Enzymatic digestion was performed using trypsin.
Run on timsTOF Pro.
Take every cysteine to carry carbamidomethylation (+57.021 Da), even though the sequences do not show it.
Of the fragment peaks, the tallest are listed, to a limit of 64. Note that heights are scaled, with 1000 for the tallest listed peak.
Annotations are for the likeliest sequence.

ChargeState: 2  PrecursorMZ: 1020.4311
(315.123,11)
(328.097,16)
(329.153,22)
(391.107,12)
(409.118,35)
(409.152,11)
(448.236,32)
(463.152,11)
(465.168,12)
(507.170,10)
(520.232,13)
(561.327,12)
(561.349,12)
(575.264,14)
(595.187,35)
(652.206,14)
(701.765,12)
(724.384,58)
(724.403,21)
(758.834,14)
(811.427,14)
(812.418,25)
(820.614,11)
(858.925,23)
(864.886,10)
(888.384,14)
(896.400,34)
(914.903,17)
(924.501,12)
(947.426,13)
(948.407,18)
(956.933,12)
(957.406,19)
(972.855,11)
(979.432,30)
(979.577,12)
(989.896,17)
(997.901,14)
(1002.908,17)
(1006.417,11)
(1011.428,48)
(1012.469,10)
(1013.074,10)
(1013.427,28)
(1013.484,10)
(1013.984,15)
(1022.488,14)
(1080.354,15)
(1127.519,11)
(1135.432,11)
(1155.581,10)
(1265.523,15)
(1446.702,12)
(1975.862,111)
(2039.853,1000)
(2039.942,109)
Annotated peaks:
448.236	y4
561.327	y5
724.384	y6
811.427	y7
924.501	y8
896.400	y16^2
409.118	b3
595.187	b5
652.206	b6
391.107	b3-18
1011.428	parent-18^2
2039.853	parent
Candidate: M(ox)TCADGSM(ox)TELSYISVDK
Assignment confidence: good
Also possible: none
Mass error: -2.8 ppm
Share of listed intensity explained: 61%
Observed mass: 2038.848 Da